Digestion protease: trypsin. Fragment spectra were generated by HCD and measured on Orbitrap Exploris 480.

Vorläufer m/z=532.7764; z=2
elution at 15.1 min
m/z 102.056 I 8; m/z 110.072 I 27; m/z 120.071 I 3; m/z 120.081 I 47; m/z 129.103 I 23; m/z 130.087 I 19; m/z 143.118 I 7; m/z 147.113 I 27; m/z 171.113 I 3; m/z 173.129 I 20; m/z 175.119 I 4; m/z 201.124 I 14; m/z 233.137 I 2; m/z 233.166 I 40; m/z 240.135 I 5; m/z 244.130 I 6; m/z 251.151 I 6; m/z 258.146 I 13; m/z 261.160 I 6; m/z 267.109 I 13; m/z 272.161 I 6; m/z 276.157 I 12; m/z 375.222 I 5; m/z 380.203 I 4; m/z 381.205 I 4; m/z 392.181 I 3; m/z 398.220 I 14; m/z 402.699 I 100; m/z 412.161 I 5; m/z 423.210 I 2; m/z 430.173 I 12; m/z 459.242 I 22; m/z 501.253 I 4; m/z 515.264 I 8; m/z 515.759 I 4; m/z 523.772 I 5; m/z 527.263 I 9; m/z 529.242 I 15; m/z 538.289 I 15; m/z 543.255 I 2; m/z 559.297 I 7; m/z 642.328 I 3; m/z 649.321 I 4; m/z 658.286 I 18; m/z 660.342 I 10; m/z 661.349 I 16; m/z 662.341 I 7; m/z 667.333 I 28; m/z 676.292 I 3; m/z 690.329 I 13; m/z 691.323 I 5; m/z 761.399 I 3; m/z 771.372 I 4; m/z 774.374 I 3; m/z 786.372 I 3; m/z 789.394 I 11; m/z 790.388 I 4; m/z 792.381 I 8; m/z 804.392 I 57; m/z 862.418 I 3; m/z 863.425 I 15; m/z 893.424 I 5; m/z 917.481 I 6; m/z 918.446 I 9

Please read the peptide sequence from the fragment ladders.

At charge 2+, a precursor m/z of 532.7764 gives a neutral mass of 1063.538 Da.

Series: y; read from: C-terminus; start: water plus a proton (19.018):
y1 147.113: +128.095 = K
y2 276.157: +129.044 = E
y3 375.222: +99.065 = V
y4 538.289: +163.067 = Y
y5 667.333: +129.044 = E
y6 804.392: +137.059 = H
y7 917.481: +113.089 = L/I
Going from the last y ion to the whole peptide (MH+): 147.06 = F

b-ion series, N-terminus onward, starting at 1.007 (a proton):
b2 261.160: +260.153 = a gap consistent with F + L/I
b3 398.220: +137.060 = H
b4 527.263: +129.043 = E
b5 690.329: +163.066 = Y
b6 789.394: +99.065 = V
b7 918.446: +129.052 = E
(MH+ - H2O) less the final b ion: 128.09 = K

The matched peptide is FLHEYVEK, calculated mass 1063.534 Da. Caveat: nothing in these steps tells L from I.

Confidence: 99%
Peak identities: 402.699: y6^2 | 804.392: y6 | 120.081: immonium F | 233.166: a2 | 667.333: y5 | 147.113: y1 | 110.072: immonium H | 129.103: y1-18 | 459.242: y7^2 | 130.087: y1-17 | 538.289: y4 | 529.242: int(HEYV) | 398.220: b3 | 258.146: y2-18 | 267.109: int(HE) | 690.329: b5 | 276.157: y2 | 430.173: int(HEY) | 789.394: b6 | 527.263: b4 | 918.446: b7 | 102.056: immonium E | 917.481: y7 | 251.151: int(LH) | 261.160: b2 | 523.772: parent-18^2 | 412.161: int(HEY-18) | 375.222: y3 | 649.321: y5-18 | 761.399: a6 | 392.181: int(EYV) | 543.255: int(LHEY)